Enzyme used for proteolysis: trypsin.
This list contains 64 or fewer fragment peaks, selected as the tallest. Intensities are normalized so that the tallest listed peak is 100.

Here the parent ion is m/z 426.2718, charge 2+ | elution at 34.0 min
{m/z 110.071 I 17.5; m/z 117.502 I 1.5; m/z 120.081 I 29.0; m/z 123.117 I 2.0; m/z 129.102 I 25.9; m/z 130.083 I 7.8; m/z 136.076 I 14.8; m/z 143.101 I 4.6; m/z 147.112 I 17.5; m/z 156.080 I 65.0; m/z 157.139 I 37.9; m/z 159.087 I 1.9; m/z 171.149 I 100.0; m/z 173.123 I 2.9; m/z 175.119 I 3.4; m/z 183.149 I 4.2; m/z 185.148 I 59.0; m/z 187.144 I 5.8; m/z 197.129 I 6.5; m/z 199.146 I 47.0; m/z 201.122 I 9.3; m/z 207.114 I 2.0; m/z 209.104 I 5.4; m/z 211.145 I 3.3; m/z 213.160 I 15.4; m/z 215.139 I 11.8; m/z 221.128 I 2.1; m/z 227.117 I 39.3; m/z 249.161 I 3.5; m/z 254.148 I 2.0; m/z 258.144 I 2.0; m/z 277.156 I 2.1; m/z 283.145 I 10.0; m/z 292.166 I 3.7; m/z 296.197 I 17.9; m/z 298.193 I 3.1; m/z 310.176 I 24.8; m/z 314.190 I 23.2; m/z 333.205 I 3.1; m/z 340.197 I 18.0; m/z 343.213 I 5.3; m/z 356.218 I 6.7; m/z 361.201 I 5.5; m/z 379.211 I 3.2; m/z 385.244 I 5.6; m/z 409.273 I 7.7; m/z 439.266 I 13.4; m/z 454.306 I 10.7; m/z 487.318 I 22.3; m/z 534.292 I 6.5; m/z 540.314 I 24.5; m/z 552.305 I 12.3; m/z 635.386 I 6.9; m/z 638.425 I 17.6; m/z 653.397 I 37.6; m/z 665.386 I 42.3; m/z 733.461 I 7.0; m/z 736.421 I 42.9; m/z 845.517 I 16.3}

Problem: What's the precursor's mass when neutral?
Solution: 850.529 Da, calculated as (m/z − 1.00728) × 2.

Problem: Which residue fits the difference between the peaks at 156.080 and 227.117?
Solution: They sit 71.037 apart, and that matches alanine (A) (residue mass 71.037).

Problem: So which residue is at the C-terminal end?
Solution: Histidine, H.

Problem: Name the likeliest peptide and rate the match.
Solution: VVLTVLAH
Conf.: near certain
Lower-ranked matches: -

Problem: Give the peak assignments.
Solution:
156.080  y1 +H
227.117  y2 +A
340.197  y3 +L
439.266  y4 +V
540.314  y5 +T
653.397  y6 +L
199.146  b2 +VV
209.104  y2-H2O
635.386  y6-H2O
171.149  a2
385.244  int(TVLA)
110.071  H immonium

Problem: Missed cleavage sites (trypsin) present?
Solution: None were missed.

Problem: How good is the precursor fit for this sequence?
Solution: The error is +1.7 ppm, given a calculated m/z of 426.2711.

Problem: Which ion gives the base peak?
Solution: m/z 171.149: a2, the first 2 residues (VV), charge 1+, minus CO.